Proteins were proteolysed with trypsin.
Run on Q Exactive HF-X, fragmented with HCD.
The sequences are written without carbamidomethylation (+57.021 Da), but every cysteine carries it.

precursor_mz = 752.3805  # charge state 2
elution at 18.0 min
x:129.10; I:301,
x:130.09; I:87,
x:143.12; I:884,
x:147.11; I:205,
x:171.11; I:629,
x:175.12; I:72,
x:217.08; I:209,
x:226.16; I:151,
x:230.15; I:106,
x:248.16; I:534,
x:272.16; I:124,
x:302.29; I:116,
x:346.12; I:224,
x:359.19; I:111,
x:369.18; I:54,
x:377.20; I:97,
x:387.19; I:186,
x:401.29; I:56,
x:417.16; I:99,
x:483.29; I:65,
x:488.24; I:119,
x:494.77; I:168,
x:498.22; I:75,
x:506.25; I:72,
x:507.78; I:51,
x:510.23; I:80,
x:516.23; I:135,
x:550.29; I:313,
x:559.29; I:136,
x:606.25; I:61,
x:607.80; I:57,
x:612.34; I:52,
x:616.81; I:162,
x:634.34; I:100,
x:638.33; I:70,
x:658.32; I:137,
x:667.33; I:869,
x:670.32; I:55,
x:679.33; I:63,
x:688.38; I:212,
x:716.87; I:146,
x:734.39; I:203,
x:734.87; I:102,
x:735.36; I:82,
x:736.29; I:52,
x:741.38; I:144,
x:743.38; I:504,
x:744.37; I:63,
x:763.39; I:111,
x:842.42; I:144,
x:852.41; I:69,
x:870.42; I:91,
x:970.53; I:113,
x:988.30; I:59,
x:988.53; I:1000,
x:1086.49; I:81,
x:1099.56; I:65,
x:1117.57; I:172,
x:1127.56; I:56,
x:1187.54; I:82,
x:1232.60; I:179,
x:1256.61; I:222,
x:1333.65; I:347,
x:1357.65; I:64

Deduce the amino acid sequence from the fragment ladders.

Precursor m/z 752.3805, charge 2+, neutral mass 1502.746 Da.

The y ions, taken from the C-terminus, build up from water plus a proton (19.018):
y1 147.11: +128.09 = K
y2 248.16: +101.05 = T
y3 377.20: +129.04 = E
y4 506.25: +129.05 = E
y5 634.34: +128.09 = K
y6 763.39: +129.05 = E
y8 988.53: +225.14 = possibly K + P
y9 1117.57: +129.04 = E
y10 1232.60: +115.03 = D
y11 1333.65: +101.05 = T
Last y -> MH+ (whole peptide): 170.10 = possibly A + V, or G + L/I

Stepping through the b ions from the N-terminus, beginning from a proton (1.007):
b2 171.11: +170.10 = possibly A + V, or G + L/I
b3 272.16: +101.05 = T
b4 387.19: +115.03 = D
b5 516.23: +129.04 = E
b7 741.38: +225.15 = possibly K + P
b8 870.42: +129.04 = E
b10 1127.56: +257.14 = possibly E + K, or R + T
b11 1256.61: +129.05 = E
b12 1357.65: +101.04 = T
The last b ion falls 128.09 short of MH+ minus water, which corresponds to K

Sequence with mass gaps: {170.10}TDE{225.15}EKEETK.

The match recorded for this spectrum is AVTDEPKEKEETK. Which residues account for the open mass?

170.10: AV, 170.106 by calculation
225.15: PK, 225.148 by calculation
Calculated mass 1502.746 Da; observed 1502.746 Da.

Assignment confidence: very high, 99%
What each peak is:
129.10 → y1-H2O
130.09 → y1-NH3
143.12 → a2
147.11 → y1
171.11 → b2
217.08 → int. TD
226.16 → int. PK
230.15 → y2-H2O
248.16 → y2
272.16 → b3
346.12 → int. TDE
359.19 → y3-H2O
369.18 → b4-H2O
377.20 → y3
387.19 → b4
483.29 → int. PKEK
488.24 → y4-H2O
494.77 → y8++
498.22 → b5-H2O
506.25 → y4
516.23 → b5
550.29 → y9-H2O++
559.29 → y9++
607.80 → y10-H2O++
612.34 → int. PKEKE
616.81 → y10++
634.34 → y5
658.32 → y11-H2O++
667.33 → y11++
670.32 → b12-H2O++
679.33 → b12++
716.87 → y12++
741.38 → b7
743.38 → precursor-H2O++
763.39 → y6
842.42 → a8
852.41 → b8-H2O
870.42 → b8
970.53 → y8-H2O
988.53 → y8
1099.56 → y9-H2O
1117.57 → y9
1127.56 → b10
1232.60 → y10
1256.61 → b11
1333.65 → y11
1357.65 → b12